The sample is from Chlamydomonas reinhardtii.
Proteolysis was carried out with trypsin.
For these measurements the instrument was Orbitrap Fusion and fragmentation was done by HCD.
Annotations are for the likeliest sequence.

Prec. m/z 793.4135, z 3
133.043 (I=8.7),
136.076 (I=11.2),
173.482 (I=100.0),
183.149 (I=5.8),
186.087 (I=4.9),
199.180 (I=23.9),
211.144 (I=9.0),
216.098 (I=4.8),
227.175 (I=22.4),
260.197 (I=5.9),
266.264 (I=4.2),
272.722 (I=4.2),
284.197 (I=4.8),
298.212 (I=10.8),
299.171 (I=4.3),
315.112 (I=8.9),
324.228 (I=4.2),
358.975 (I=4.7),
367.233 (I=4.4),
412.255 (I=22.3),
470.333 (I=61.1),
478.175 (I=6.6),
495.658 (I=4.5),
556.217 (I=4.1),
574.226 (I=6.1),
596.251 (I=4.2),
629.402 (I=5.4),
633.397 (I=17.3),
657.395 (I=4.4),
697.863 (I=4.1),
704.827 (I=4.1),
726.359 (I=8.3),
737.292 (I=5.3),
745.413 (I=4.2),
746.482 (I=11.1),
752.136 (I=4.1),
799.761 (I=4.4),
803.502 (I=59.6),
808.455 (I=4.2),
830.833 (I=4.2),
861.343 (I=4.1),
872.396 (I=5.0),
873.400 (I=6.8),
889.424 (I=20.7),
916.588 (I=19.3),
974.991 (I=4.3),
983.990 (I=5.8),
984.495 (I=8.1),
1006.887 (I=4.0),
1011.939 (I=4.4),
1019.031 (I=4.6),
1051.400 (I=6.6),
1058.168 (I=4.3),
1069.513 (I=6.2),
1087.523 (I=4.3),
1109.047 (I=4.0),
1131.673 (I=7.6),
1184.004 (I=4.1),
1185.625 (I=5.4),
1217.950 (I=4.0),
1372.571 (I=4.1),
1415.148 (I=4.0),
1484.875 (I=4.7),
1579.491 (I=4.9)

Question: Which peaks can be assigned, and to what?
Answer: [(133.04, "imm C(cam)"), (136.08, "imm Y"), (183.15, "PL-CO internal"), (186.09, "AN internal"), (199.18, "a2"), (211.14, "PL internal"), (216.10, "SQ internal"), (227.18, "b2"), (260.20, "y2"), (284.20, "LGL internal"), (298.21, "b3"), (299.17, "LAN internal"), (315.11, "PGC[+57.0215] internal"), (324.23, "PLL internal"), (412.26, "b4"), (470.33, "y4"), (478.18, "PGC[+57.0215]Y internal"), (574.23, "PTC[+57.0215]SQ internal"), (633.40, "y5"), (726.36, "b7"), (745.41, "y13++"), (746.48, "y6"), (803.50, "y7"), (872.40, "b8-NH3"), (889.42, "b8"), (916.59, "y8"), (974.99, "y17-H2O++"), (983.99, "y17++"), (984.50, "y17++ iso1"), (1069.51, "b10-H2O"), (1087.52, "b10"), (1131.67, "y10")]

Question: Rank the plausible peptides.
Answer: LLANPGC[+57.0215]YPTC[+57.0215]SQLGLYPLLK - 0.99

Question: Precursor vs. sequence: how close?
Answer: The calculated m/z is 793.4131, so the error is +0.5 ppm.